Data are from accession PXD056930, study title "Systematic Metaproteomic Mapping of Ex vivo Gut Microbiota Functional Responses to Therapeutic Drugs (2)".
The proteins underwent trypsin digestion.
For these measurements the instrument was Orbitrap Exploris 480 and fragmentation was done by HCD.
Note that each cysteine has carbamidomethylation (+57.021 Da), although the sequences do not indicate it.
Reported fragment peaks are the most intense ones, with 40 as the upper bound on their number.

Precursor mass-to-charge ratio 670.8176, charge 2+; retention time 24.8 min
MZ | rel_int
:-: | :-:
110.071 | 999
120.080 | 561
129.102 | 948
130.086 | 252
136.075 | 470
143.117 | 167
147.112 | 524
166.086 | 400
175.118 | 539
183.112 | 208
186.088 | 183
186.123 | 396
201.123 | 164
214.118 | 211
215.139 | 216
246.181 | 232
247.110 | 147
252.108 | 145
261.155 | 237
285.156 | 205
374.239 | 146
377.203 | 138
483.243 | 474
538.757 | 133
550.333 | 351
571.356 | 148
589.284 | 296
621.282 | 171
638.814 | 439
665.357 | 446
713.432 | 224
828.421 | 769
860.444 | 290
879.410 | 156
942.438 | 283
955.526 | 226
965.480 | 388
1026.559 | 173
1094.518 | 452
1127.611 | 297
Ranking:
#1 VM(+15.99)EHYDLYVR	secure, 99%
Chemical formula: C60H89N15O18S
Theoretical neutral mass: 1339.6231 Da
Precursor error: -1.8 ppm
Matched intensity: 48%
Bond coverage: 7 of 9
Order taken from the database: L7-V9
Peak assignments: 110.07: H immonium, 136.08: Y immonium, 175.12: y1, 183.11: b2-CH4SO, 247.11: b2, 483.24: y7 2+, 538.76: y8-H2O 2+, 550.33: y4, 589.28: y9-CH4SO 2+, 621.28: y9 2+, 638.81: precursor-CH4SO 2+, 665.36: y5, 828.42: y6, 965.48: y7, 1094.52: y8